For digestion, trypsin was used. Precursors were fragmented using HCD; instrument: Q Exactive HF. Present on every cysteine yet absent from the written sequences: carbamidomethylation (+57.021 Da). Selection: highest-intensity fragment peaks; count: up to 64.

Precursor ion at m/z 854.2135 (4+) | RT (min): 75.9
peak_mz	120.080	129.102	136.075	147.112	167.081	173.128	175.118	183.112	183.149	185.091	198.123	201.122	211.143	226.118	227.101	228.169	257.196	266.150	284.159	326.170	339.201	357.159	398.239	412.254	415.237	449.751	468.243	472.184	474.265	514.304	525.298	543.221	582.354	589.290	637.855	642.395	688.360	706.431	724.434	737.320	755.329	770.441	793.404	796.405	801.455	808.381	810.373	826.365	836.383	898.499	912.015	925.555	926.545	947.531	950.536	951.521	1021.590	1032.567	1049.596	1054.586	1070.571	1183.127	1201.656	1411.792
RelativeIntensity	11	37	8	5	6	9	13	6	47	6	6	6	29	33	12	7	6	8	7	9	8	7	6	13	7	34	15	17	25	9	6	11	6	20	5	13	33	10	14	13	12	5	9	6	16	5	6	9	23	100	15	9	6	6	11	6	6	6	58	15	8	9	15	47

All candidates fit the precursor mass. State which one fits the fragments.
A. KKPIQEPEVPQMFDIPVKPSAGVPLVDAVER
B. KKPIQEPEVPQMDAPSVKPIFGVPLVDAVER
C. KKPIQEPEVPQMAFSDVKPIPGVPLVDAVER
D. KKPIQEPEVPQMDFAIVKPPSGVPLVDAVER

Answer: B
Matched fragment ions of the b and y series: 17 for A, 22 for B, 17 for C and 18 for D.

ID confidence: almost certain, 99%
Matched peaks:
- 175.12: y1
- 474.27: y4
- 589.29: y5
- 688.36: y6
- 898.50: y8
- 449.75: y8(2+)
- 1054.59: y10
- 1201.66: y11
- 1411.79: y13
- 770.44: y14(2+)
- 912.02: y17(2+)
- 947.53: y18(2+)
- 1070.57: y20(2+)
- 1183.13: y22(2+)
- 257.20: b2
- 129.10: b2(2+)
- 724.43: b6
- 950.54: b8
- 1049.60: b9
- 525.30: b9(2+)
- 637.86: b11(2+)
- 796.41: b14(2+)
- 706.43: b6-H2O
- 1032.57: b9-NH3
- 167.08: PS-H2O internal
- 183.15: PI-CO internal
- 185.09: PS internal
- 198.12: PQ-CO internal
- 211.14: PI internal
- 226.12: PQ internal
- 227.10: EP internal
- 228.17: VK internal
- 266.15: PSV-H2O internal
- 284.16: PSV internal
- 326.17: PEV internal
- 339.20: PIQ internal
- 357.16: PQM internal
- 412.25: PSVK internal
- 468.24: PIQE internal
- 472.18: PQMD internal
- 514.30: PIFGV internal
- 543.22: PQMDA internal
- 120.08: imm. F